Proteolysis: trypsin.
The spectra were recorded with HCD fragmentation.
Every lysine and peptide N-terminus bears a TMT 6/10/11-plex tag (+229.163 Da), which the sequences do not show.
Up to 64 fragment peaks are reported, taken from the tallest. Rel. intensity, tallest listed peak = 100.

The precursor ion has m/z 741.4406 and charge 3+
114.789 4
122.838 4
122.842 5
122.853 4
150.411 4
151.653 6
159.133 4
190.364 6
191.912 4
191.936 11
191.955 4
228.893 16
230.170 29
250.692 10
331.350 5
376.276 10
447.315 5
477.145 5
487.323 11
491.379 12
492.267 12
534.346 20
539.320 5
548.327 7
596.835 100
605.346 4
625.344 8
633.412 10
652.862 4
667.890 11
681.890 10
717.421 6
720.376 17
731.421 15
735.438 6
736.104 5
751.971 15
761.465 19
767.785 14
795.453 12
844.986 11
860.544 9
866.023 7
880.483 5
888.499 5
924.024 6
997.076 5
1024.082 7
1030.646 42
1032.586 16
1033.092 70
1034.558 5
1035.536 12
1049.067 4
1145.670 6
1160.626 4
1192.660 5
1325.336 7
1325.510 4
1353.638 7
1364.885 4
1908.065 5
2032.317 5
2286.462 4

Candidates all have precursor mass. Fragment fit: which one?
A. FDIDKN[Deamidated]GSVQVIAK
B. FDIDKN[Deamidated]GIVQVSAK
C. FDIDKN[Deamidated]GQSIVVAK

FDIDKN[Deamidated]GIVQVSAK, option B. Per candidate, the matched b and y ions number 16 for A, 24 for B and 16 for C.

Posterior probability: 99%
Explained peaks:
  596.835 b6 2+
  1030.646 y8
  230.170 tag ion
  534.346 y3
  761.465 y5
  720.376 b4
  751.971 y10 2+
  731.421 b9 2+
  795.453 b10 2+
  492.267 b2
  487.323 y7 2+
  844.986 b11 2+
  681.890 b8 2+
  633.412 y4
  376.276 y1
  860.544 y6
  625.344 b7 2+
  866.023 y12 2+
  924.024 b13 2+
  735.438 p-H2O 3+
  1145.670 y9
  447.315 y2
  1192.660 b6
  888.499 b12 2+
  539.320 b5 2+
  605.346 b3